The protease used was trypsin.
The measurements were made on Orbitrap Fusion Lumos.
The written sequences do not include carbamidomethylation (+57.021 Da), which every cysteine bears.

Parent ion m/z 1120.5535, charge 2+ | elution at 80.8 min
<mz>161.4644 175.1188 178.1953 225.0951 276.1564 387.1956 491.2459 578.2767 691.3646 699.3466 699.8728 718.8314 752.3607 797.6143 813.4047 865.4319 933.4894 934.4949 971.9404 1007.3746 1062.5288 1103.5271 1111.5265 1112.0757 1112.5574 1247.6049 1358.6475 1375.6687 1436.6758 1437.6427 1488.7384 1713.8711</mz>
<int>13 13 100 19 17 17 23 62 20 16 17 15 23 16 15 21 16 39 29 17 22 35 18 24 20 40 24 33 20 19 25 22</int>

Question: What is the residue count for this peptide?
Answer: 20 residues long.

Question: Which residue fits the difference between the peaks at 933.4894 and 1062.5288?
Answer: The residue mass of glutamate (E) is 129.0426, which matches the gap of 129.0394.

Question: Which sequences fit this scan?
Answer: EGLDISHLQGQEELLSSQEK
Posterior probability: 0.99

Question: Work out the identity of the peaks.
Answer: 276.16 y2, 491.25 y4, 578.28 y5, 691.36 y6, 718.83 b13(2+), 752.36 b7, 813.40 y14(2+), 865.43 b8, 933.49 y8, 1062.53 y9, 1247.60 y11, 1358.65 y12-NH3, 1375.67 y12, 1436.68 b13, 1488.74 y13

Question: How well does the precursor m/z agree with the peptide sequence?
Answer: m/z (calc) = 1120.5557; error = -2.0 ppm.

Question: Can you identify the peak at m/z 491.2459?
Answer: Peak m/z 491.2459 -> y4: the last 4 residues (SQEK), charge 1+.

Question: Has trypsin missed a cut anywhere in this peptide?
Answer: No missed cleavages.